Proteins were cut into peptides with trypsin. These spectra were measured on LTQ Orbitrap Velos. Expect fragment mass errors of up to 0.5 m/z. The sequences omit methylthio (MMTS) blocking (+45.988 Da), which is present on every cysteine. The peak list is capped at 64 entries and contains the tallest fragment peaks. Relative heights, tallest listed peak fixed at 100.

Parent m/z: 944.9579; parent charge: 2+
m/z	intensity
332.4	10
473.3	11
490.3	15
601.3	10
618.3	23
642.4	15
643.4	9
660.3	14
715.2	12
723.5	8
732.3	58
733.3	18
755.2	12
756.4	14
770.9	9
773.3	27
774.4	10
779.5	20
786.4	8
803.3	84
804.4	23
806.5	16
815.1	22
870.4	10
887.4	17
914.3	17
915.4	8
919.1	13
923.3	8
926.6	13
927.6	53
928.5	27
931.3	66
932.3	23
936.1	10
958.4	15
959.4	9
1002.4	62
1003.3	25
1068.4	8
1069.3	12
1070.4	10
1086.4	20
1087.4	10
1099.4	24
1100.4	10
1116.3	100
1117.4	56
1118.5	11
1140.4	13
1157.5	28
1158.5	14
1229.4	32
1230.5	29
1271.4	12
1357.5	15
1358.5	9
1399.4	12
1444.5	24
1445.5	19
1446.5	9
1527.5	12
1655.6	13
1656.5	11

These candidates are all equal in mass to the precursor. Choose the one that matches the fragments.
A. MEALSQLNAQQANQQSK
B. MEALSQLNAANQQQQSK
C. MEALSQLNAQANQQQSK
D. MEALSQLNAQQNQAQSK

Answer: C, MEALSQLNAQANQQQSK.

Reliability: 99%
Interpreted peaks: 490.3 -> y4, 601.3 -> y5-NH3, 618.3 -> y5, 660.3 -> b6, 715.2 -> y6-NH3, 732.3 -> y6, 733.3 -> y6 isotope, 755.2 -> b7-H2O, 756.4 -> b7-NH3, 773.3 -> b7, 774.4 -> b7 isotope, 779.5 -> y14²⁺, 786.4 -> y7-NH3, 803.3 -> y7, 804.4 -> y7 isotope, 815.1 -> y15²⁺, 870.4 -> b8-NH3 or y16-H2O²⁺, 887.4 -> b8, 914.3 -> y8-NH3, 915.4 -> y8-NH3 isotope, 931.3 -> y8, 932.3 -> y8 isotope, 936.1 -> precursor-H2O²⁺, 958.4 -> b9, 959.4 -> b9 isotope, 1002.4 -> y9, 1003.3 -> y9 isotope, 1068.4 -> b10-H2O, 1069.3 -> b10-NH3, 1070.4 -> b10-NH3 isotope, 1086.4 -> b10, 1087.4 -> b10 isotope, 1099.4 -> y10-NH3, 1100.4 -> y10-NH3 isotope, 1116.3 -> y10, 1117.4 -> y10 isotope, 1140.4 -> b11-NH3, 1157.5 -> b11, 1158.5 -> b11 isotope, 1229.4 -> y11, 1230.5 -> y11 isotope, 1271.4 -> b12, 1357.5 -> y12, 1358.5 -> y12 isotope, 1399.4 -> b13, 1444.5 -> y13, 1445.5 -> y13 isotope, 1527.5 -> b14, 1655.6 -> b15, 1656.5 -> b15 isotope